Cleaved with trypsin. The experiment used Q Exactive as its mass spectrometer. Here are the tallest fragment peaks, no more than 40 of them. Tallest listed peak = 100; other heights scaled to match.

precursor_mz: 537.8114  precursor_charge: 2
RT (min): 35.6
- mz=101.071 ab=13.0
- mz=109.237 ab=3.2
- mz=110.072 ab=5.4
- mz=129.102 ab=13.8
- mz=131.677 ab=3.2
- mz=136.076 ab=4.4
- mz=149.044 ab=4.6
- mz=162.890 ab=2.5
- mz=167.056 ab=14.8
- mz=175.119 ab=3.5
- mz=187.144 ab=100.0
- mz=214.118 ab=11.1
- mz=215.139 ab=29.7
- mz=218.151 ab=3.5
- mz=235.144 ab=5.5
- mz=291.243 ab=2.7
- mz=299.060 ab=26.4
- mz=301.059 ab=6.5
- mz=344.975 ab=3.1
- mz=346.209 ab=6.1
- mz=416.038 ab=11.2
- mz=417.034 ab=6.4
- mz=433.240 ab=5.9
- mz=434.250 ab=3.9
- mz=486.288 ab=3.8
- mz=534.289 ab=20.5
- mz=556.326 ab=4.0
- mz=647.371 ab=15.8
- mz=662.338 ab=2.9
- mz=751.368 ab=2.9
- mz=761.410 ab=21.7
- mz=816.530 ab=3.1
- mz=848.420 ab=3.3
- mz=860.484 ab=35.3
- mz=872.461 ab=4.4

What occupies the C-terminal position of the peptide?
Lysine (K).

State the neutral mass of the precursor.
Mass (neutral) 1073.608 Da, computed as (m/z − 1.00728) × 2.

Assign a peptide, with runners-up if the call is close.
1. TIVNITSGAAK | 0.99

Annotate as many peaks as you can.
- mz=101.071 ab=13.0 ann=?
- mz=109.237 ab=3.2 ann=?
- mz=110.072 ab=5.4 ann=?
- mz=129.102 ab=13.8 ann=y1-H2O
- mz=131.677 ab=3.2 ann=?
- mz=136.076 ab=4.4 ann=?
- mz=149.044 ab=4.6 ann=?
- mz=162.890 ab=2.5 ann=?
- mz=167.056 ab=14.8 ann=?
- mz=175.119 ab=3.5 ann=?
- mz=187.144 ab=100.0 ann=a2
- mz=214.118 ab=11.1 ann=internal VN
- mz=215.139 ab=29.7 ann=b2
- mz=218.151 ab=3.5 ann=y2
- mz=235.144 ab=5.5 ann=?
- mz=291.243 ab=2.7 ann=?
- mz=299.060 ab=26.4 ann=?
- mz=301.059 ab=6.5 ann=?
- mz=344.975 ab=3.1 ann=?
- mz=346.209 ab=6.1 ann=y4
- mz=416.038 ab=11.2 ann=?
- mz=417.034 ab=6.4 ann=?
- mz=433.240 ab=5.9 ann=y5
- mz=434.250 ab=3.9 ann=?
- mz=486.288 ab=3.8 ann=?
- mz=534.289 ab=20.5 ann=y6
- mz=556.326 ab=4.0 ann=?
- mz=647.371 ab=15.8 ann=y7
- mz=662.338 ab=2.9 ann=?
- mz=751.368 ab=2.9 ann=?
- mz=761.410 ab=21.7 ann=y8
- mz=816.530 ab=3.1 ann=?
- mz=848.420 ab=3.3 ann=?
- mz=860.484 ab=35.3 ann=y9
- mz=872.461 ab=4.4 ann=?

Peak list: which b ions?
b2.

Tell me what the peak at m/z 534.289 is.
The ion y6 accounts for m/z 534.289: the last 6 residues (TSGAAK), charge 1+.

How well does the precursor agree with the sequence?
+0.2 ppm, based on a calculated m/z of 537.8113.

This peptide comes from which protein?
Short-chain dehydrogenase (BKP66_09920, A0AAP7N7Y9), residues 128 to 138; number of other genes with the same peptide: 1.